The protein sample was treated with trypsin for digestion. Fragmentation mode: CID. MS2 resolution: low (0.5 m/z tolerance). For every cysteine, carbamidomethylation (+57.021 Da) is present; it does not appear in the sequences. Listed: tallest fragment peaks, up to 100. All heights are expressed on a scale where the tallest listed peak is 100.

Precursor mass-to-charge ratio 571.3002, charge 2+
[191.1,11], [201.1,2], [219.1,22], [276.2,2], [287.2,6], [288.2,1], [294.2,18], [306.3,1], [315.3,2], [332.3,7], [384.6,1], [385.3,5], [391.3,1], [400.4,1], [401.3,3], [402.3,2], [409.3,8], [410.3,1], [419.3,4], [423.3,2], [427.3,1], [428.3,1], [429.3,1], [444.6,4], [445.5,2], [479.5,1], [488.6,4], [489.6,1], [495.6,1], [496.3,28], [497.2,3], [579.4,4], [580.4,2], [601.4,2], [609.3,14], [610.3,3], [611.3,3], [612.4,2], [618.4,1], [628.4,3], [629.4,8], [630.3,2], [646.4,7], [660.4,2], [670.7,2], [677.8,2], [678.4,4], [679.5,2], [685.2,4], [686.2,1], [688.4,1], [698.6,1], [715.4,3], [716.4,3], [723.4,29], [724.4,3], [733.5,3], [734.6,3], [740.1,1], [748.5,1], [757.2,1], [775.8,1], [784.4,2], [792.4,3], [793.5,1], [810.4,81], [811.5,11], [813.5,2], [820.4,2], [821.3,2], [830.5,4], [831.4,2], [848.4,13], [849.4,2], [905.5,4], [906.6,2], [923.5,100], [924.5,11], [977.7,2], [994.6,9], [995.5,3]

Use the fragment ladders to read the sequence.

The precursor has m/z 571.3002 and charge 2+, which gives a neutral mass of 1140.586 Da.

The y series is read from the C-terminus and starts from water plus a proton (19.018):
y2 294.2: +275.2 = a mass that would fit C(+57.02) + D, or F + K/Q, or K/Q + M(+15.99)
y3 409.3: +115.1 = D
y4 496.3: +87.0 = S
y5 609.3: +113.0 = L/I
y6 723.4: +114.1 = N
y7 810.4: +87.0 = S
y8 923.5: +113.1 = L/I
y9 994.6: +71.1 = A
MH+ - last y ion: 147.0 = F

b series | from N-terminus | start H+ (1.007):
b2 219.1: +218.1 = a mass that would fit A + F, or A + M(+15.99), or M + S
b3 332.3: +113.2 = L/I
b4 419.3: +87.0 = S
b6 646.4: +227.1 = a mass that would fit A + R, or K/Q + V, or L/I + N
b7 733.5: +87.1 = S
b8 848.4: +114.9 = D
b9 995.5: +147.1 = F
From the last b ion up to MH+ less water: 128.1 = K/Q

The matched sequence, FALSNLSDFK, has a theoretical mass of 1140.582 Da. These steps cannot tell L from I or K from Q.

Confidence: 99%
Fragment assignments: 191.1 [a2], 219.1 [b2], 294.2 [y2], 332.3 [b3], 401.3 [b4-H2O], 409.3 [y3], 410.3 [y3 13C], 419.3 [b4], 496.3 [y4], 497.2 [y4 13C], 609.3 [y5], 610.3 [y5 13C], 628.4 [b6-H2O], 629.4 [b6-NH3], 630.3 [b6-NH3 13C], 646.4 [b6], 715.4 [b7-H2O], 723.4 [y6], 724.4 [y6 13C], 733.5 [b7], 792.4 [y7-H2O], 810.4 [y7], 811.5 [y7 13C], 830.5 [b8-H2O], 848.4 [b8], 849.4 [b8 13C], 905.5 [y8-H2O], 923.5 [y8], 924.5 [y8 13C], 994.6 [y9], 995.5 [b9]